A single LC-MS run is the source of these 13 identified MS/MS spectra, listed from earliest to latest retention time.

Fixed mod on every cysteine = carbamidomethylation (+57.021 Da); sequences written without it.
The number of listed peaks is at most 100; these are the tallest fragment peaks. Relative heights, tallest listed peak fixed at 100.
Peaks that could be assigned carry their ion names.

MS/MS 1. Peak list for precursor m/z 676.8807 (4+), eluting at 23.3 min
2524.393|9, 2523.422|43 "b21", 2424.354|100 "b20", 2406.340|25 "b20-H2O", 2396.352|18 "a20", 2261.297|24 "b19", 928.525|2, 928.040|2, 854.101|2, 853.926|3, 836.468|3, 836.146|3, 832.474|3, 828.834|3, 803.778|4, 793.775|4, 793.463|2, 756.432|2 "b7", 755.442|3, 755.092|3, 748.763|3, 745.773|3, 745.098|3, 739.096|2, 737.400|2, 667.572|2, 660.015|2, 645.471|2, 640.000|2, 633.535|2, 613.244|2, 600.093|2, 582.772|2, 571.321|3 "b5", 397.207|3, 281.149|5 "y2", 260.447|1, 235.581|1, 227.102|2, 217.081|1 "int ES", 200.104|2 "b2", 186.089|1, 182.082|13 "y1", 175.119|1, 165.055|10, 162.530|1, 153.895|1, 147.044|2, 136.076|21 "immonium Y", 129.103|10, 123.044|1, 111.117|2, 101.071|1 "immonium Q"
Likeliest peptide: AQKKDGKKRKRSRKESYSVYVY - 90%
Cleavages seen: 6 of 21; Observed mass: 2703.494 Da

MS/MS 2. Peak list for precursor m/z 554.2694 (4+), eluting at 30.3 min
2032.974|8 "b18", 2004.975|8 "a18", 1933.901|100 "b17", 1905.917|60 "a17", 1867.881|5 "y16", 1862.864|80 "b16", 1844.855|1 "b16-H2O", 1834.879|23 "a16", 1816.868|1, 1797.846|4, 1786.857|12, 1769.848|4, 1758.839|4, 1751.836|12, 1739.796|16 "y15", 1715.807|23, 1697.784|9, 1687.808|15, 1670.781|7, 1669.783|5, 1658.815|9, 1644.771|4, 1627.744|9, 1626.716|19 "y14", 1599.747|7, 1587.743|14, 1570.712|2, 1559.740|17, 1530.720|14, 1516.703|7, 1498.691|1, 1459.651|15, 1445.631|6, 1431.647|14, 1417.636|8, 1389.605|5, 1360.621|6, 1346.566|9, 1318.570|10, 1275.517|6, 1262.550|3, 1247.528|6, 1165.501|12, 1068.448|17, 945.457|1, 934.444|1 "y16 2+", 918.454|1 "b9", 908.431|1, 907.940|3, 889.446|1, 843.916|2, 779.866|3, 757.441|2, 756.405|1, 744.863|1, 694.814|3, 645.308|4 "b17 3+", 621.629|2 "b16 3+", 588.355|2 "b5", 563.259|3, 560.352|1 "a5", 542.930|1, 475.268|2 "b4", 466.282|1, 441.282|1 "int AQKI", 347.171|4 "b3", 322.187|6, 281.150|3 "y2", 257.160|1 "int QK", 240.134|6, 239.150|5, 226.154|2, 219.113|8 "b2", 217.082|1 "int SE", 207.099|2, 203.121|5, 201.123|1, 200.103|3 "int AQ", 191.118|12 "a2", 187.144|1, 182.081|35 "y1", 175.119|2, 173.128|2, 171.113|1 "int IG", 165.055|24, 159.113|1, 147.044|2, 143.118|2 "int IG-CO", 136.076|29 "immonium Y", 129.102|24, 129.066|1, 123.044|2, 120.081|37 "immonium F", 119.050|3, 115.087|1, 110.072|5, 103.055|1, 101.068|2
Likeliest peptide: FAQKIGGSERCPRCSQAVY - 90%
Cleavages seen: 8 of 18; Protein: Cysteine and glycine-rich protein 1 (Csrp1, P97315); Observed mass: 2213.048 Da

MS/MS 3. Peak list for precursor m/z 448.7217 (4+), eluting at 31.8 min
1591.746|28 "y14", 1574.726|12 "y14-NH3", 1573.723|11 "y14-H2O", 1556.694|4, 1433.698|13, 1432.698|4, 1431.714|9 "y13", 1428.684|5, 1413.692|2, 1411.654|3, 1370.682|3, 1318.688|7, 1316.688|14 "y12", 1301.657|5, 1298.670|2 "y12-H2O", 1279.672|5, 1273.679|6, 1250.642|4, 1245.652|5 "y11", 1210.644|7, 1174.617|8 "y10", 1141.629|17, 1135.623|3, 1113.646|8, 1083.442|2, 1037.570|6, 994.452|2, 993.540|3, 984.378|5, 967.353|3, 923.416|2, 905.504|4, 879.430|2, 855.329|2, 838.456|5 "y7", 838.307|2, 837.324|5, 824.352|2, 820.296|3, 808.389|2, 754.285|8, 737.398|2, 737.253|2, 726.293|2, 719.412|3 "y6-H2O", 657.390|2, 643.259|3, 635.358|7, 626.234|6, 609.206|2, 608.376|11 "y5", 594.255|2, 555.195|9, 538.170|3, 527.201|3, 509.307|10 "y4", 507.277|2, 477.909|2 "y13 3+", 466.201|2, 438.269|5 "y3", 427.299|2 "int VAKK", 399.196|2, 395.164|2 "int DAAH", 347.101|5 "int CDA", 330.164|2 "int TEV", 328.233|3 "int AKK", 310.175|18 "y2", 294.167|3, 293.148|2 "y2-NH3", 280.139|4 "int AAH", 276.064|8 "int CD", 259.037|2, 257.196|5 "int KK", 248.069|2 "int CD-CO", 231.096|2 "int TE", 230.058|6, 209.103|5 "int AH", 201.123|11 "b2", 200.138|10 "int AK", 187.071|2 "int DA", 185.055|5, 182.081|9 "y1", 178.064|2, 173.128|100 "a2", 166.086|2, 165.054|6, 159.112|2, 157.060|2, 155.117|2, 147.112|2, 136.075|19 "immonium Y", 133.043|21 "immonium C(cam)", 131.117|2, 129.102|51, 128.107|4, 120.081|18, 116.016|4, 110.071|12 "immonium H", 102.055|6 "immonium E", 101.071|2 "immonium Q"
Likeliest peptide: SLCDAAHAQTEVAKKY - 99%
Cleavages seen: 11 of 15; Observed mass: 1790.858 Da

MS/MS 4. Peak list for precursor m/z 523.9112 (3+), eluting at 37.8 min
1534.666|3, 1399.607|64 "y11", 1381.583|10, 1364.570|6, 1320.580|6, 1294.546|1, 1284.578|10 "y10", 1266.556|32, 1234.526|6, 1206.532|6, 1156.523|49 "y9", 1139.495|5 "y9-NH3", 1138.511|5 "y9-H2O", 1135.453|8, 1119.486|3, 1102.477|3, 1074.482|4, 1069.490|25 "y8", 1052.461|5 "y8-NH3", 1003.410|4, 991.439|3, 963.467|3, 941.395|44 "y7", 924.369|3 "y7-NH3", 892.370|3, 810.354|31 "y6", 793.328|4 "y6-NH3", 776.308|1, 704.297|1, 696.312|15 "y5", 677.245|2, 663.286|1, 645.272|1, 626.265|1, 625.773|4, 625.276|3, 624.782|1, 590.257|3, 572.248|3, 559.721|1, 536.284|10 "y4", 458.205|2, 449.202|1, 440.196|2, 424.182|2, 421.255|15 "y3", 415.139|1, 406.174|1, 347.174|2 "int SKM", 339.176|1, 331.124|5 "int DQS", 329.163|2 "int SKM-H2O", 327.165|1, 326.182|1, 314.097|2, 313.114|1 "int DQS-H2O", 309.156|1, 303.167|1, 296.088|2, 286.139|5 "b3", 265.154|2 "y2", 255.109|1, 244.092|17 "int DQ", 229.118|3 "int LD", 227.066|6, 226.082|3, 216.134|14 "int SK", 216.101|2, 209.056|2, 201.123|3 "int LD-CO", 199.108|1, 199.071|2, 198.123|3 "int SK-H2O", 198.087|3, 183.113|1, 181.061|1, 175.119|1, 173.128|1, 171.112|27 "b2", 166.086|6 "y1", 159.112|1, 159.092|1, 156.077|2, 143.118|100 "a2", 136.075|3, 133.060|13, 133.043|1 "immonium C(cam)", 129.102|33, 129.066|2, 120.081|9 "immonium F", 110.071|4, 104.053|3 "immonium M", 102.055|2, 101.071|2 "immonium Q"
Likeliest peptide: GLDQSKMNCDRVF - 99%
Cleavages seen: 11 of 12; Protein: Heterogeneous nuclear ribonucleoprotein L (Hnrnpl, Q8R081); Observed mass: 1568.712 Da

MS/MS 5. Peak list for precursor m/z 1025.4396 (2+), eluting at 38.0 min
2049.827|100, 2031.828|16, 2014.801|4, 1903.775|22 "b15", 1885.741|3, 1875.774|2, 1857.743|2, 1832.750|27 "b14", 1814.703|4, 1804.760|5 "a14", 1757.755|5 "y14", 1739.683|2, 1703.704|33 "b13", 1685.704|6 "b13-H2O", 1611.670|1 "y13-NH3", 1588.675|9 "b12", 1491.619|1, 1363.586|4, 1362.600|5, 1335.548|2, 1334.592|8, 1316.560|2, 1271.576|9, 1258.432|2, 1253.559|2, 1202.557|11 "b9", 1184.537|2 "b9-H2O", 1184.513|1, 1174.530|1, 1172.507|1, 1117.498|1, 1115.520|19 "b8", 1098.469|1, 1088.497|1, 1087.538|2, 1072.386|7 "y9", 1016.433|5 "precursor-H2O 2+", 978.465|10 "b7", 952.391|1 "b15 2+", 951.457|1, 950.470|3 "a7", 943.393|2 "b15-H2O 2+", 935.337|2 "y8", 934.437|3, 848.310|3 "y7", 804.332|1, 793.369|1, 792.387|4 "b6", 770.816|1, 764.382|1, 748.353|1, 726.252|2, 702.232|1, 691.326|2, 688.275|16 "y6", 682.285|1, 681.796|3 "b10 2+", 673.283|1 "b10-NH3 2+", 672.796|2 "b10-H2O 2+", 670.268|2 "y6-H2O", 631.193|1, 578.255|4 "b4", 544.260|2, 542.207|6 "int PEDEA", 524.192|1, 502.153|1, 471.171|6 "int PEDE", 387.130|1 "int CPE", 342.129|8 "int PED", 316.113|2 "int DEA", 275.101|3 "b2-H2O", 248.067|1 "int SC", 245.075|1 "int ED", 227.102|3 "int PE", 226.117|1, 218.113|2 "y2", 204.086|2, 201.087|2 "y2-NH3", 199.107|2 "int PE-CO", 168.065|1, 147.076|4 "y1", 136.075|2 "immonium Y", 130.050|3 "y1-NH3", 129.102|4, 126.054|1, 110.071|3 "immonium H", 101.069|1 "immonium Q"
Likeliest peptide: YEERLTWHSCPEDEAQ - 99%
Cleavages seen: 11 of 15; Protein: Chromobox protein homolog 3 (Cbx3, P23198); Observed mass: 2048.865 Da

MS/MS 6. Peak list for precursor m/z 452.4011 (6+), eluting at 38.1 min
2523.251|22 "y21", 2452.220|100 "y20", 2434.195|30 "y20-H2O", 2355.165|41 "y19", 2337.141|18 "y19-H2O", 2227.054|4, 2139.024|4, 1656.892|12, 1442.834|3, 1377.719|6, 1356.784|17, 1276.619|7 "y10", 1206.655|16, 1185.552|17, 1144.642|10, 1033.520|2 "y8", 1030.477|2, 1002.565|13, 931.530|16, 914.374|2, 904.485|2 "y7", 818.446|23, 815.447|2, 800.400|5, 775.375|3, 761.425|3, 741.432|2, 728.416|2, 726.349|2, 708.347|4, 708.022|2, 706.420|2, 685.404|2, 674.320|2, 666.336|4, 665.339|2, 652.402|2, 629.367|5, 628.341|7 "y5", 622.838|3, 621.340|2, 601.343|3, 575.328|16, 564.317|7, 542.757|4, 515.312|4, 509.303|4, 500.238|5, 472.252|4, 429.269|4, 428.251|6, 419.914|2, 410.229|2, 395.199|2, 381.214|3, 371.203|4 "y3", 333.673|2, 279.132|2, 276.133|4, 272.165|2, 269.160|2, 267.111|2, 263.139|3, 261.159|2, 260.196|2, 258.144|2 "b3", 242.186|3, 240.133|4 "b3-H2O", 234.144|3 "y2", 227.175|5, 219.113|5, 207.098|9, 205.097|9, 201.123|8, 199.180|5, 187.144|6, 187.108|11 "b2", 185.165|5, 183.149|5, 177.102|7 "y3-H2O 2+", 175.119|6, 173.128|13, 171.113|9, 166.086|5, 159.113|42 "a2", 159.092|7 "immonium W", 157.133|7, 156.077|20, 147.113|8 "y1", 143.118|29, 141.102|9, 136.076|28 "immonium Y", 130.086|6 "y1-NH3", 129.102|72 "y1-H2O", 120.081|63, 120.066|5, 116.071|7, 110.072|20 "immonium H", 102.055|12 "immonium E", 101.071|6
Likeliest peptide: SVAPSKAREYSKEGWEYLKEHSK - 99%
Cleavages seen: 10 of 22; Protein: MICOS complex subunit MIC13 (Micos13, Q8R404); Observed mass: 2708.363 Da

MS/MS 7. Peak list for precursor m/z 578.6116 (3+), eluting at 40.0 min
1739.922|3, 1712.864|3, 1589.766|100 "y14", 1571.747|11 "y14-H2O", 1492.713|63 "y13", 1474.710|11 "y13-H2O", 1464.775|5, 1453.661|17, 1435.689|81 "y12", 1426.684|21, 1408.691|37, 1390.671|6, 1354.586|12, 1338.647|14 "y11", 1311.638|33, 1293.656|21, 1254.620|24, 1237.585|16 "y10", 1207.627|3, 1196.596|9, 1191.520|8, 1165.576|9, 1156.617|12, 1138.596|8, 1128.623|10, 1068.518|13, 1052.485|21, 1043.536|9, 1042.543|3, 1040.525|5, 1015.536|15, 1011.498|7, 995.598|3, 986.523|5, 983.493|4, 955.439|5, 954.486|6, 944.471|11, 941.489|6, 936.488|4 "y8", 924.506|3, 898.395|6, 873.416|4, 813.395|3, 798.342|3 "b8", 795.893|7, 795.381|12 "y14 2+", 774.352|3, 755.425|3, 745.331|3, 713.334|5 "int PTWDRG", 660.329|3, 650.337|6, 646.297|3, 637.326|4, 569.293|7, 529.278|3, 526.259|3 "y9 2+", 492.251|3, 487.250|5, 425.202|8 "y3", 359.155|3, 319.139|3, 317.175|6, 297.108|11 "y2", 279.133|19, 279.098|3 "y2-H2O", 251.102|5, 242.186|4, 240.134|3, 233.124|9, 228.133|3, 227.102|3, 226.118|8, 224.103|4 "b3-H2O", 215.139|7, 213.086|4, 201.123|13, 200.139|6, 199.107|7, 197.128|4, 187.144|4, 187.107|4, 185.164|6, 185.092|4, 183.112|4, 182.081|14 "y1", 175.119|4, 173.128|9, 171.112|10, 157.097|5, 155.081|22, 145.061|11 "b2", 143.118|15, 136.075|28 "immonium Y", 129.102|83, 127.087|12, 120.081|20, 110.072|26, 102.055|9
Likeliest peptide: GSPGPTWDRGANLKDY - 99%
Cleavages seen: 10 of 15; Protein: ATP-dependent RNA helicase A (Dhx9, O70133); Observed mass: 1732.813 Da

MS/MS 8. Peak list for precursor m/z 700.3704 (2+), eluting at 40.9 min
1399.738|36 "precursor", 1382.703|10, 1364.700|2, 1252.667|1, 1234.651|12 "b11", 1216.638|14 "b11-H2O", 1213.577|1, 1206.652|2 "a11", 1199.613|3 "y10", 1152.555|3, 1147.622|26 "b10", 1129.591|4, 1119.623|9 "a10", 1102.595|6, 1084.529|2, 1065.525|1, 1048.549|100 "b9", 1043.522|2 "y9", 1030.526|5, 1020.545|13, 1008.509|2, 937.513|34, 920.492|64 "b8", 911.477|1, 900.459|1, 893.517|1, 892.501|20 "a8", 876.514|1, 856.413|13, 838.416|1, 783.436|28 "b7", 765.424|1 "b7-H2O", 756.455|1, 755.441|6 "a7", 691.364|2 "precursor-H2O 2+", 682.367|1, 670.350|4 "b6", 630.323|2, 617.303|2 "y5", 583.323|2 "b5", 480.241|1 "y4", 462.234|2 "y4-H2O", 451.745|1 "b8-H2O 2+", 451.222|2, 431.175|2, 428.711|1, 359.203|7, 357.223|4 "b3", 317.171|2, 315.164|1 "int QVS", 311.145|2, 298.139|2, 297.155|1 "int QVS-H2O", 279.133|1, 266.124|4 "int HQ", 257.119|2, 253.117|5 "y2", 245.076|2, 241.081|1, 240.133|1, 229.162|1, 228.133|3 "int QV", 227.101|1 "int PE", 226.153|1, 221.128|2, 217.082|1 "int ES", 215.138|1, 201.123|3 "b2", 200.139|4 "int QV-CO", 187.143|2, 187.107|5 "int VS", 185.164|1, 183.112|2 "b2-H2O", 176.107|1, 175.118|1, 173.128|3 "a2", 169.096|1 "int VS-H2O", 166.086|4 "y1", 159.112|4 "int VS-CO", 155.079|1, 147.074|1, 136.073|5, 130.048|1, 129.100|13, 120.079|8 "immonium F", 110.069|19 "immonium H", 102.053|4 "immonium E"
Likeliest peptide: SLRPESLHQVSF - 99%
Cleavages seen: 9 of 11; Observed mass: 1398.726 Da

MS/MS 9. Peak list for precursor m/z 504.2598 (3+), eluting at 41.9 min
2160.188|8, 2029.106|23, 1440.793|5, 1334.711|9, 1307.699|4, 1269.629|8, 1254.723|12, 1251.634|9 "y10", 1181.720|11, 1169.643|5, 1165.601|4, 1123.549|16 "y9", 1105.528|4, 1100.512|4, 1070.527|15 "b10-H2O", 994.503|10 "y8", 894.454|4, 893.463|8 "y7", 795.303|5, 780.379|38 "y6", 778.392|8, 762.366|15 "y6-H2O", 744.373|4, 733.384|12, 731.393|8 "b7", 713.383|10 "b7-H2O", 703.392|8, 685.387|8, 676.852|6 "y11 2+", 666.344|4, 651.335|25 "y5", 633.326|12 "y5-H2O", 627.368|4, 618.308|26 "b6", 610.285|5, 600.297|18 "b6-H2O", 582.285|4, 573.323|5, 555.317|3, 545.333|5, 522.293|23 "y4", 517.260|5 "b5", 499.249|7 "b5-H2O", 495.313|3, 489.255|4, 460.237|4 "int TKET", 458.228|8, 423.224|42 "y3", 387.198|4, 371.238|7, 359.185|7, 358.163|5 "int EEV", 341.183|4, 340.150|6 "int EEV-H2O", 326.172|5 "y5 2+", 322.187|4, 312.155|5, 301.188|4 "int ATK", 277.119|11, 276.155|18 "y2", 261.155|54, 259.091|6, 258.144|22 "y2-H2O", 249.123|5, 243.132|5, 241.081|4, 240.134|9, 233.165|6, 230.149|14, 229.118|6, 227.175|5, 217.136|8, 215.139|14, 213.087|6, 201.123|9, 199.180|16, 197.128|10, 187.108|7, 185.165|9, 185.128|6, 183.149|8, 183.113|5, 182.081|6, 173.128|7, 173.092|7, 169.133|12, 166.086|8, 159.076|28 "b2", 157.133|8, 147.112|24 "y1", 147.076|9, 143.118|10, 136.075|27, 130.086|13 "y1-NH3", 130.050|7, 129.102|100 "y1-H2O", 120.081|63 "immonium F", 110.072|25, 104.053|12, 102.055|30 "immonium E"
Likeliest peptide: SATKETLEEVFEK - 99%
Cleavages seen: 11 of 12; Protein: Nucleolin (Ncl, P09405); Observed mass: 1509.758 Da

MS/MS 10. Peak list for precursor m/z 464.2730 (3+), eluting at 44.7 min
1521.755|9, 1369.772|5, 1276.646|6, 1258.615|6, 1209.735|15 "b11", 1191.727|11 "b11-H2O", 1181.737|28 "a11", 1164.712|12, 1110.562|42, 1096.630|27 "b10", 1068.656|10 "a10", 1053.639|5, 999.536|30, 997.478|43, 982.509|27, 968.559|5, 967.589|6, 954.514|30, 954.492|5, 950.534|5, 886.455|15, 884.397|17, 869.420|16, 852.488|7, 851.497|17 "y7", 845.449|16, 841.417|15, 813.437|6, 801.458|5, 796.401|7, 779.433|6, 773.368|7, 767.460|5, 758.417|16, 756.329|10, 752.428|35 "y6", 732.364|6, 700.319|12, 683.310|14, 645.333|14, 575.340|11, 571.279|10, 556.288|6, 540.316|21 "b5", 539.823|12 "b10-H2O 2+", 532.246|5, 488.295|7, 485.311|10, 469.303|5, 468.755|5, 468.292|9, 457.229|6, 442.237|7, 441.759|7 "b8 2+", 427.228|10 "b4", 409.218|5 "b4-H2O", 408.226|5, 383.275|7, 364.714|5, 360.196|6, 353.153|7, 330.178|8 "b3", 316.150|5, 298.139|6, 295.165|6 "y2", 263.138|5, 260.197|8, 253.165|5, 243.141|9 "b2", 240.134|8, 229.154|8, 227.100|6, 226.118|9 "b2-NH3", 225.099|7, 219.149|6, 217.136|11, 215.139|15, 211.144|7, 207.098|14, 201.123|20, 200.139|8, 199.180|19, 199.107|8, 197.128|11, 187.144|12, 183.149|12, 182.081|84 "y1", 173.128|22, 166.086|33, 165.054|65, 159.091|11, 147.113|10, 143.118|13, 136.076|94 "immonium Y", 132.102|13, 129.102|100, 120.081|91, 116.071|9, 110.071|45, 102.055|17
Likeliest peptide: KNSPLVSRLTLY - 99%
Cleavages seen: 8 of 11; Protein: Malate dehydrogenase, mitochondrial (Mdh2, P08249); Observed mass: 1389.797 Da

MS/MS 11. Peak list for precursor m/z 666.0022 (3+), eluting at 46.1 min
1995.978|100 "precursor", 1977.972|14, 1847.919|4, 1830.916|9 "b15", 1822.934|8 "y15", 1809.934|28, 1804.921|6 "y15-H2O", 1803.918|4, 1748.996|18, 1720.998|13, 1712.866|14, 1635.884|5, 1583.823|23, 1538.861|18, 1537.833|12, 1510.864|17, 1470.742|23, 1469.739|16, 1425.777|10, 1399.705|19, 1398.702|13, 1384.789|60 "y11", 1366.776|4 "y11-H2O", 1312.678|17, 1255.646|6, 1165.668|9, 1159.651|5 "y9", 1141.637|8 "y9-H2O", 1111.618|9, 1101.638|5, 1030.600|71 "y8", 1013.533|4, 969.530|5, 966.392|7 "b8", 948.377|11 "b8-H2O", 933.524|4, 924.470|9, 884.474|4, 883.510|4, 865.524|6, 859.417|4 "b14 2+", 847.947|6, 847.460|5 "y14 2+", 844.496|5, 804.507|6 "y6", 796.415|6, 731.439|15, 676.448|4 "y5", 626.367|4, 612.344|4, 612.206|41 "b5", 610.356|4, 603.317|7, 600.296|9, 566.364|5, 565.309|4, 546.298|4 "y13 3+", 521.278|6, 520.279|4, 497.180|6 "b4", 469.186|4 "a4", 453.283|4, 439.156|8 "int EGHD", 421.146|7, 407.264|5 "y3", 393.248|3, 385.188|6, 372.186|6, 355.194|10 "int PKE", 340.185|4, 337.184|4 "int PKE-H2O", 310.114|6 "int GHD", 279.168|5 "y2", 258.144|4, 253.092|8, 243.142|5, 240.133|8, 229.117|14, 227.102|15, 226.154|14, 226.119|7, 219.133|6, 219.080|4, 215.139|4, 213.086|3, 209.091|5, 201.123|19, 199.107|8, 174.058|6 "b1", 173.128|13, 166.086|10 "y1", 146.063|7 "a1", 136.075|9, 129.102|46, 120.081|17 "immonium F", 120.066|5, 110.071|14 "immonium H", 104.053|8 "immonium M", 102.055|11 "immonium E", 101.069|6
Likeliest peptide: (+42.01)-MEGHDPKEPEQLRKLF - 99%
Cleavages seen: 12 of 15; Protein: Heterogeneous nuclear ribonucleoprotein A3 (Gm6793, B2RXM2); Observed mass: 1994.985 Da

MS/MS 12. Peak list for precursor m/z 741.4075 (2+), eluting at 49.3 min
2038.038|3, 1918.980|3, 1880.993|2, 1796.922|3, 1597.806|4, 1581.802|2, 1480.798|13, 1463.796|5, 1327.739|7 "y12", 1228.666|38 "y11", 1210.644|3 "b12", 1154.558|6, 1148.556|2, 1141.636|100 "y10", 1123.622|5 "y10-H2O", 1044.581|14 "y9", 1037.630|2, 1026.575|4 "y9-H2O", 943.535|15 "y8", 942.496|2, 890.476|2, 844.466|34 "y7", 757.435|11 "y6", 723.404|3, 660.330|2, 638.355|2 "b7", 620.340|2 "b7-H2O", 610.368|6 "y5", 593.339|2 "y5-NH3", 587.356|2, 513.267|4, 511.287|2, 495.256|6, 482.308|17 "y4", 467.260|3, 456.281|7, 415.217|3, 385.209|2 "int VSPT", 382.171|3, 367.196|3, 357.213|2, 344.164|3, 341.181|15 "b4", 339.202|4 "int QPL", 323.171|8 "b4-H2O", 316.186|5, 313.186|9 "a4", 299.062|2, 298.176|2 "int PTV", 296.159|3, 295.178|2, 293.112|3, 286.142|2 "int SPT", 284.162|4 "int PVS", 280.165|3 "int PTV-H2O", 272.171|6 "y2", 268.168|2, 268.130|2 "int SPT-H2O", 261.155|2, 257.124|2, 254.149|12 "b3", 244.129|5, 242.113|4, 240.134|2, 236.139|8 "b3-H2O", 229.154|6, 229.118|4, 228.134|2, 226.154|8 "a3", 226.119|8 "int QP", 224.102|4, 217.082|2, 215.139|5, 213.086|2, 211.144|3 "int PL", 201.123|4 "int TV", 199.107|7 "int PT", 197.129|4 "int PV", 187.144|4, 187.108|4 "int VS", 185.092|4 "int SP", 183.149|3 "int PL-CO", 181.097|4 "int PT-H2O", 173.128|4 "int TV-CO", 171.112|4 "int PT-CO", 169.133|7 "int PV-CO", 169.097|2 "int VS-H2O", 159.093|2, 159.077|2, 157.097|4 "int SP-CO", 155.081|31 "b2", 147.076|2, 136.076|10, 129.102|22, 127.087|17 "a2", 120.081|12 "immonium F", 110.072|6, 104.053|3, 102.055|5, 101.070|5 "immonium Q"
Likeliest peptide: GPVSPTVSFQPLPR - 99%
Cleavages seen: 10 of 13; Protein: Mitochondrial antiviral-signaling protein (Mavs, Q8VCF0); Observed mass: 1480.800 Da

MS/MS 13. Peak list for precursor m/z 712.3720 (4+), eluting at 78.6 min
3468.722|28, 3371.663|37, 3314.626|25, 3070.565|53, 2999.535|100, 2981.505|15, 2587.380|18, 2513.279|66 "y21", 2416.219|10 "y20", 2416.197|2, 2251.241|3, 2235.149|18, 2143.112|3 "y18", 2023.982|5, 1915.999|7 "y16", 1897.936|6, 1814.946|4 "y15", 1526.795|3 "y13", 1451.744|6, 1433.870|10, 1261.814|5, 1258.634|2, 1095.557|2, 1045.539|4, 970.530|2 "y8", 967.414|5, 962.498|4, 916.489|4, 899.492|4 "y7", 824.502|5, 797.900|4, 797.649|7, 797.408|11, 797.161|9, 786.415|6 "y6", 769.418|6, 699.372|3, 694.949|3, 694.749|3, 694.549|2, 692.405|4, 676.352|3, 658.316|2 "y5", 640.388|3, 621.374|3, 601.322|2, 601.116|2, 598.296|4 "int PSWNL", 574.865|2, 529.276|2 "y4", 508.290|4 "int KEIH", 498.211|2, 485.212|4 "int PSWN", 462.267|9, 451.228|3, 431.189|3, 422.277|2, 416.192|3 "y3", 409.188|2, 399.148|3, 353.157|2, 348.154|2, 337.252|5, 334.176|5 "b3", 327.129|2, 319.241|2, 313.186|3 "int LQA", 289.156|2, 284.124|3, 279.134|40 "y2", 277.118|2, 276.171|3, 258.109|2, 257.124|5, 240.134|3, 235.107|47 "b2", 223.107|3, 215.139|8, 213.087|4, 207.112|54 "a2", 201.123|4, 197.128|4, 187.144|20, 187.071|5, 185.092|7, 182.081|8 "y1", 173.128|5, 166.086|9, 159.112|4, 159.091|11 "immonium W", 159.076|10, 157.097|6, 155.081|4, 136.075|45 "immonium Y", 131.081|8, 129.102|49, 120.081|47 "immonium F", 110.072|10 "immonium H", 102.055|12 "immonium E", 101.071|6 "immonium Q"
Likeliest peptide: SFVPSWNLTCKDSLLQALKEIHPY - 99%
Cleavages seen: 15 of 23; Protein: Apoptosis-associated speck-like protein containing a CARD (Pycard, Q9EPB4); Observed mass: 2845.459 Da

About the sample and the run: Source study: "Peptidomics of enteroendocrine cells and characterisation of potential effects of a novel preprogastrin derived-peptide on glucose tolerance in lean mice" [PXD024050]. Organism: Mus musculus. These peptides were analyzed without prior protease digestion. Recorded on Q Exactive.